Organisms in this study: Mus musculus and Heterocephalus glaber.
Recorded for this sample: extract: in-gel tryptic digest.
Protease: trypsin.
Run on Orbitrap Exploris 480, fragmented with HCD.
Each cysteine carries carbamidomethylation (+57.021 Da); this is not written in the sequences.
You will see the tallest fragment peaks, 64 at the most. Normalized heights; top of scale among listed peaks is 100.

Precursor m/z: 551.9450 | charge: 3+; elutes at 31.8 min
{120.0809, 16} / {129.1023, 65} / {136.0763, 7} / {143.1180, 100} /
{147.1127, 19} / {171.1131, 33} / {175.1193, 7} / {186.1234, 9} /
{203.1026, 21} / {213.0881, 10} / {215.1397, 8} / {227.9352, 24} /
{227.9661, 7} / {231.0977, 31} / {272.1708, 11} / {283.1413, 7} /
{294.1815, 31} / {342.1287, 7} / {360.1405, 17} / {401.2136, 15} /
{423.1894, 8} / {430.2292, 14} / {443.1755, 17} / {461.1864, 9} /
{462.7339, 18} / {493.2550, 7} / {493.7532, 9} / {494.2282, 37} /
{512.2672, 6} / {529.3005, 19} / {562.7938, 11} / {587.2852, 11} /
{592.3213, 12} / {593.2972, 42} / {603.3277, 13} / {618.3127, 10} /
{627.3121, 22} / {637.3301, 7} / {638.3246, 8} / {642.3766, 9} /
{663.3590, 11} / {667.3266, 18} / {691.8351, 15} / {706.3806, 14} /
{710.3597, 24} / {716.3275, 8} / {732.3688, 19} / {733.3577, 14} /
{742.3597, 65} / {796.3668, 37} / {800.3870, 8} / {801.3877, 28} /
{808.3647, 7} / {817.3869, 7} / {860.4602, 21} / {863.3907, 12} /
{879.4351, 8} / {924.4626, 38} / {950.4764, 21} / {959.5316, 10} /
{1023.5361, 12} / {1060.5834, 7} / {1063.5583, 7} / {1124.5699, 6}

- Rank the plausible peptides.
  AVTEETVKEFM[Oxidation]TPR
Probability: 99%

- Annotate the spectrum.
  143.1180: a2, 742.3597: y12 2+, 924.4626: y7, 796.3668: y6, 171.1131: b2, 710.3597: y12-CH4SO 2+, 627.3121: y10 2+, 860.4602: y7-CH4SO, 732.3688: y6-CH4SO, 462.7339: y7 2+, 667.3266: y5, 360.1405: TEE internal, 120.0809: Imm-F, 691.8351: b12 2+, 733.3577: y12-H2O 2+, 603.3277: y5-CH4SO, 1023.5361: y8, 562.7938: y9 2+, 272.1708: y2, 959.5316: y8-CH4SO, 618.3127: y10-H2O 2+, 461.1864: TEET internal, 175.1193: y1, 342.1287: TEE-H2O internal, 1060.5834: y9-CH4SO, 512.2672: y8 2+, 1124.5699: y9
Apparently also in the isolation window: GLGHQVATDALVAM[Oxidation]EK (3+), giving 147.1127: y1, 423.1894: y3, 493.2550: b5, 494.2282: y4, 592.3213: b6, 593.2972: y5, 663.3590: b7, 706.3806: y6, 879.4351: b9, 950.4764: b10, 1063.5583: b11